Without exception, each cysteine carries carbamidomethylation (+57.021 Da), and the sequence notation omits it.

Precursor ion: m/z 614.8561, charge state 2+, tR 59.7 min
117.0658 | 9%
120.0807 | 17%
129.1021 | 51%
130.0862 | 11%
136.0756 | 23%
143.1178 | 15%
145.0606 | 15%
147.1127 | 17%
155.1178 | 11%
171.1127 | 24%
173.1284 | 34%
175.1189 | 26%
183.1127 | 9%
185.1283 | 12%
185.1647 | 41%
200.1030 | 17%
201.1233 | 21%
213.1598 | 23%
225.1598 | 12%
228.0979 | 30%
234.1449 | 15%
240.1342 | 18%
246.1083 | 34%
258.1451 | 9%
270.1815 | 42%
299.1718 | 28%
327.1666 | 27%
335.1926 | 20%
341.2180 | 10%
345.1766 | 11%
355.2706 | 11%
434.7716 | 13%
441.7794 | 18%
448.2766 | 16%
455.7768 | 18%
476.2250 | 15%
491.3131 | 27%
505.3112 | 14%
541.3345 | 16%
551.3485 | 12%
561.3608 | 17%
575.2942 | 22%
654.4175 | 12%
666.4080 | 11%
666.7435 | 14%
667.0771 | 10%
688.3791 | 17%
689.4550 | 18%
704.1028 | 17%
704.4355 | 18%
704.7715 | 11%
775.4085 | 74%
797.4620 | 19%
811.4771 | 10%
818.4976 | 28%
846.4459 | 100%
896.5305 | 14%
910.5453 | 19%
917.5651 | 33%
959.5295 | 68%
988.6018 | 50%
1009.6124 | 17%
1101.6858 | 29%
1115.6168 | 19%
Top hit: LGVLASLVWDR (secure, 99%)
PTMs: none
Elemental formula: C57H93N15O15
Measured neutral mass: 1227.698 Da
Residues the ladder does not order: W9-D10
Marked peaks:
143.12,a2
171.11,b2
175.12,y1
270.18,b3
341.22,int(GVLA)
476.23,y3
541.33,b6
575.29,y4
654.42,b7
688.38,y5
775.41,y6
846.45,y7
959.53,y8
1115.62,y10

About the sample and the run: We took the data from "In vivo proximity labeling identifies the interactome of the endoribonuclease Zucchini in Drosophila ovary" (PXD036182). Species sampled: Drosophila melanogaster. Ovaries lysed in SDS, acetone precipitated, urea denatured, reduced, alkylated, trypsin digested; biotinylated peptides enriched on streptavidin beads and eluted with acetonitrile/TFA; label-free LC-MS/MS on Orbitrap Eclipse. The sample: material: ovary; genotype: transgenic Zucchini-TurboID; treatment: bait: Zucchini-TurboID; extract: streptavidin-enriched biotinylated peptides. The digestion used trypsin. Measured on Orbitrap Eclipse (HCD).